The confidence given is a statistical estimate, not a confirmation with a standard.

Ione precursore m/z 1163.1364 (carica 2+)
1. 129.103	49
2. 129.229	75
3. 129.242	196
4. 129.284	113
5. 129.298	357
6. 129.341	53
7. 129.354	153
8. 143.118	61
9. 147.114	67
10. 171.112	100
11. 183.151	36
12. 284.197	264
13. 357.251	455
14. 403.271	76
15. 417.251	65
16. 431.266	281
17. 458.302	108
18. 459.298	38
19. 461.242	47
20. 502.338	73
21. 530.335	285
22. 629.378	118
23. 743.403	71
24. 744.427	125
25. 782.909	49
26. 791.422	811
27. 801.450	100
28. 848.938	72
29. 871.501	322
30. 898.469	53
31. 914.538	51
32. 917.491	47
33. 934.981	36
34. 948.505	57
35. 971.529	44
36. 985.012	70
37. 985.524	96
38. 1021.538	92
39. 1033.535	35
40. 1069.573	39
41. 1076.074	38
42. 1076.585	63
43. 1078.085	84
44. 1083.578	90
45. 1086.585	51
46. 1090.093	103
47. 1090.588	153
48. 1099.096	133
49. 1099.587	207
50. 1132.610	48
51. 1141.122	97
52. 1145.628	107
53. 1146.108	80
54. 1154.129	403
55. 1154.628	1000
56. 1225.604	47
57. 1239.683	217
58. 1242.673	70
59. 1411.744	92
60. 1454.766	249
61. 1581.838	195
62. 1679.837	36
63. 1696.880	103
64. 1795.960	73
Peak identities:
mz,ion
147.114,y(1)
357.251,y(3)
458.302,y(4)
743.403,y(7)
871.501,y(8)
1083.578,y(10)
1239.683,y(11)
1411.744,y(13)
1581.838,y(15)
791.422,y(15)^2+
898.469,y(17)^2+
1021.538,y(19)^2+
1078.085,y(20)^2+
171.112,b(2)
284.197,b(3)
431.266,b(4)
530.335,b(5)
744.427,b(7)
801.450,b(8)
914.538,b(9)
1086.585,b(11)
1242.673,b(12)
1454.766,b(14)
1696.880,b(16)
985.012,b(19)^2+
1033.535,b(20)^2+
1090.093,b(21)^2+
129.103,y(1)-18
782.909,y(15)-17^2+
1679.837,y(16)-17
1069.573,y(20)-17^2+
143.118,a(2)
403.271,a(4)
502.338,a(5)
1154.129,prec-18^2+
1154.628,prec-17^2+
459.298,int. VIFV
461.242,int. FVVD
1090.588,b(21)^2+ M+1
Interpretation: AVIFVVDGLGDRPDKNGNTPLK
Certainty: 0.99
Elemental formula: C103H169N29O32; Bonds covered: 16 of 21; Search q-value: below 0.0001; Protein's organism: Methanococcus maripaludis

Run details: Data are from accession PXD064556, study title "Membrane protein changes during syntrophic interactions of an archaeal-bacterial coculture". Species listed for the study: Nitratidesulfovibrio vulgaris str. Hildenborough and Methanococcus maripaludis S2. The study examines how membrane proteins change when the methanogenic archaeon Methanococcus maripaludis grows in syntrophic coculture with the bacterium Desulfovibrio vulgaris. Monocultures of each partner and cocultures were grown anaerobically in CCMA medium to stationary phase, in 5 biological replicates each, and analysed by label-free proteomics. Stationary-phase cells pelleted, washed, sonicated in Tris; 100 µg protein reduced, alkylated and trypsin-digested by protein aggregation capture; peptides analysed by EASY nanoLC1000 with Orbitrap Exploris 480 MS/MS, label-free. The sample: treatment: monoculture; material: whole cells; medium: CCMA medium, anaerobic, 37 °C; time: stationary phase. Enzyme used for proteolysis: trypsin. Acquired on Orbitrap Exploris 480 with HCD.